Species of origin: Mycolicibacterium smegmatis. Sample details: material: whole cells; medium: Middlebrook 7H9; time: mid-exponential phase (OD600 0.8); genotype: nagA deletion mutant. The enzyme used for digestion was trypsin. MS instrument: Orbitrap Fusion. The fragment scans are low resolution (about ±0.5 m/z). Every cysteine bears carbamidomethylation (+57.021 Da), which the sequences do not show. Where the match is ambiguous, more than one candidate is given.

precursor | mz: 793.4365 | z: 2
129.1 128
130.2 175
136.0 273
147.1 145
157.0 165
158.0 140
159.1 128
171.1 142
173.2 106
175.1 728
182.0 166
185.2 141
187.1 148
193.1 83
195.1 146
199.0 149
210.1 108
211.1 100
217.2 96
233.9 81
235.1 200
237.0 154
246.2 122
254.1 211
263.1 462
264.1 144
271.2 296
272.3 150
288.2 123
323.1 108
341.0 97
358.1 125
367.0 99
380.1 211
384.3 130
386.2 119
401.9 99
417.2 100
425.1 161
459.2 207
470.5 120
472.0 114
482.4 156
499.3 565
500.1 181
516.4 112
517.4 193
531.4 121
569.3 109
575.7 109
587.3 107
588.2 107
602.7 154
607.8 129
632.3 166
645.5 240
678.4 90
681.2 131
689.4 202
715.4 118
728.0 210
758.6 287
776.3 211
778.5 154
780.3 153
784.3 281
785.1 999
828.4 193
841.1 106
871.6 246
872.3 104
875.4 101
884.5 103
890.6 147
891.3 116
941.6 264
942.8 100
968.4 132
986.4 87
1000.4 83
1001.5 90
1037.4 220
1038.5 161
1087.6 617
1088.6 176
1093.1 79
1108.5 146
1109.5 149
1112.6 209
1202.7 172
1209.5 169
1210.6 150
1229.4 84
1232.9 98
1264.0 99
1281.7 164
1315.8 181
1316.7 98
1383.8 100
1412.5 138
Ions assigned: 175.1 is y1 | 288.2 is y2 | 645.5 is y6 | 758.6 is y7 | 871.6 is y8 | 1087.6 is y10 | 1202.7 is y11 | 1315.8 is y12 | 271.2 is b2 | 384.3 is b3 | 499.3 is b4 | 715.4 is b6 | 828.4 is b7 | 941.6 is b8 | 1112.6 is b10 | 254.1 is b2-NH3 | 569.3 is b5-NH3 | 500.1 is b4 iso1 | 1088.6 is y10 iso1 | 1316.7 is y12 iso1
Proposed sequence: NRLDSELIGNVSIR, 0.99
PTMs: none
Calculated mass: 1584.8584 Da
Explained intensity: 30%
Source protein: Large ribosomal subunit assembly factor BipA (typA, I7G6X1)
Position in protein: 359-372
Neutral mass: 1584.858 Da